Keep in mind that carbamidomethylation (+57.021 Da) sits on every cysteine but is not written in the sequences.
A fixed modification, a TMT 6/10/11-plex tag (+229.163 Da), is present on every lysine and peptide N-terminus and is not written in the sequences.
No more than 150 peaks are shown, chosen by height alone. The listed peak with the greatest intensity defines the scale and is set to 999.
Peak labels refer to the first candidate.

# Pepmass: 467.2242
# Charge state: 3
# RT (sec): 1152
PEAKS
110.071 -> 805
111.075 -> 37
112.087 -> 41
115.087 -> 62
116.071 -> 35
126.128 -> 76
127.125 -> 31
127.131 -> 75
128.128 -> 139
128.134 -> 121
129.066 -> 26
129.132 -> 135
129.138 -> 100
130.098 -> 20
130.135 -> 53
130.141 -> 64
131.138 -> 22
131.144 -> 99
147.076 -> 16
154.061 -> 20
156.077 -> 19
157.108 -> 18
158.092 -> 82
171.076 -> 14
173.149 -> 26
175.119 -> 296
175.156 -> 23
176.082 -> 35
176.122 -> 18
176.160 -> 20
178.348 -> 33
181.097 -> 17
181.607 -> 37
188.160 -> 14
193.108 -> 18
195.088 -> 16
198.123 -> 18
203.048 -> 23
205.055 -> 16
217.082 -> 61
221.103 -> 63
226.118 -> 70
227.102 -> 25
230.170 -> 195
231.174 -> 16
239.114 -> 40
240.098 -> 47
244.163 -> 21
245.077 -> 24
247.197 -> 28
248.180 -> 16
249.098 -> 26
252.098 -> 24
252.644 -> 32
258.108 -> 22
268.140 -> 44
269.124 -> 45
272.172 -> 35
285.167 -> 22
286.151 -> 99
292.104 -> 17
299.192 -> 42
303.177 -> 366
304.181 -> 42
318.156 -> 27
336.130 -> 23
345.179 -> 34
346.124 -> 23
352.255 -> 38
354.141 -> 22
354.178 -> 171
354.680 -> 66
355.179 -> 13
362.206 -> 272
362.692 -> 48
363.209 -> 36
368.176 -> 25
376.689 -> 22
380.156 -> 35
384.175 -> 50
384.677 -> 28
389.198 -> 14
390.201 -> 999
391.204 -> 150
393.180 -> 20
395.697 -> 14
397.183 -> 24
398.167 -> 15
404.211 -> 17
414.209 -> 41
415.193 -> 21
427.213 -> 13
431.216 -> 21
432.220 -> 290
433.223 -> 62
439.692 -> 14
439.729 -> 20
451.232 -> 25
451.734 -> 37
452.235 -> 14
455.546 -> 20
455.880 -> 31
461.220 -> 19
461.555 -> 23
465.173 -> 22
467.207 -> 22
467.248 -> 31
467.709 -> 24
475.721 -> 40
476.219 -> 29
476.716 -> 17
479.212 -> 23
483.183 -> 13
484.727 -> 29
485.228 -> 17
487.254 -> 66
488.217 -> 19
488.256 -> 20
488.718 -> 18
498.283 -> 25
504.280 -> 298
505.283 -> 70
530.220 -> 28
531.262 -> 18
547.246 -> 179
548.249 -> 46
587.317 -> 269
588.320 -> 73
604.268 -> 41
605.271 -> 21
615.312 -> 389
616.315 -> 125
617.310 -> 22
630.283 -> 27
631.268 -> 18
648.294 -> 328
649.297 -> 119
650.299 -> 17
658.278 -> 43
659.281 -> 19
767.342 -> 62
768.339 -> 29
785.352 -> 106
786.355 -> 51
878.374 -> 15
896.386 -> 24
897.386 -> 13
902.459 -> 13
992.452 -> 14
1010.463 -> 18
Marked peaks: imm H at 110.071, imm H 13C at 111.075, imm R-NH3 at 112.087, tag reporter at 126.128, tag reporter at 127.125, tag reporter at 127.131, tag reporter at 128.128, tag reporter at 128.134, tag reporter at 129.132, tag reporter at 129.138, tag reporter at 130.135, tag reporter at 130.141, tag reporter at 131.138, tag reporter at 131.144, y(1)-H2O at 157.108, y(1)-NH3 at 158.092, y(1) at 175.119, y(1) 13C at 176.122, internal-PQ-CO at 198.123, internal-TD at 217.082, internal-HT-H2O at 221.103, internal-PQ at 226.118, cleaved tag at 230.170, cleaved tag 13C at 231.174, internal-HT at 239.114, internal-EQ-H2O at 240.098, internal-DE at 245.077, internal-EQ at 258.108, y(2)-H2O at 285.167, y(2)-NH3 at 286.151, y(2) at 303.177, y(2) 13C at 304.181, internal-HTD-H2O at 336.130, internal-TDE at 346.124, internal-HTD at 354.141, a(1) at 362.206, a(1) 13C at 363.209, b(4)-NH3²⁺ at 368.176, b(4)²⁺ at 376.689, y(6)-H2O²⁺ at 384.175, y(6)-H2O²⁺ 13C at 384.677, b(1) at 390.201, b(1) 13C at 391.204, y(6)²⁺ at 393.180, y(3)-H2O at 414.209, y(3)-NH3 at 415.193, b(5)²⁺ at 427.213, y(3) at 432.220, y(3) 13C at 433.223, precursor-H2O³⁺ at 461.220, precursor-H2O³⁺ 13C at 461.555, b(6)-H2O²⁺ at 475.721, b(6)-H2O²⁺ 13C at 476.219, b(6)-H2O²⁺ 13C2 at 476.716, internal-HTDE at 483.183, b(6)²⁺ at 484.727, b(6)²⁺ 13C at 485.228, b(2) at 487.254, b(2) 13C at 488.256, y(4)-NH3 at 530.220, y(4) at 547.246, y(4) 13C at 548.249, a(3) at 587.317, a(3) 13C at 588.320, b(8)-H2O²⁺ at 604.268, b(3) at 615.312, b(3) 13C at 616.315, y(5)-H2O at 630.283, y(5)-NH3 at 631.268, y(5) at 648.294, y(5) 13C at 649.297, y(5) 13C2 at 650.299, y(6)-H2O at 767.342, y(6)-H2O 13C at 768.339, y(6) at 785.352, y(6) 13C at 786.355, y(7)-NH3 at 896.386, y(7)-NH3 13C at 897.386, y(8)-H2O at 992.452, y(8) at 1010.463
Possible sequences:
1. CPQHTDEQR [very strong]
Explained intensity: 77%; Backbone bonds with an ion: 8 of 8

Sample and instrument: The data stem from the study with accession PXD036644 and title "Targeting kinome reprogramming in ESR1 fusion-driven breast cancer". Species in the dataset: Homo sapiens and Mus musculus. Recorded for this sample: material: patient-derived xenograft tumor; clinical group: ER-positive breast cancer; fraction: 05. Digestion protease: trypsin. Fragmentation: HCD; instrument: LTQ Orbitrap.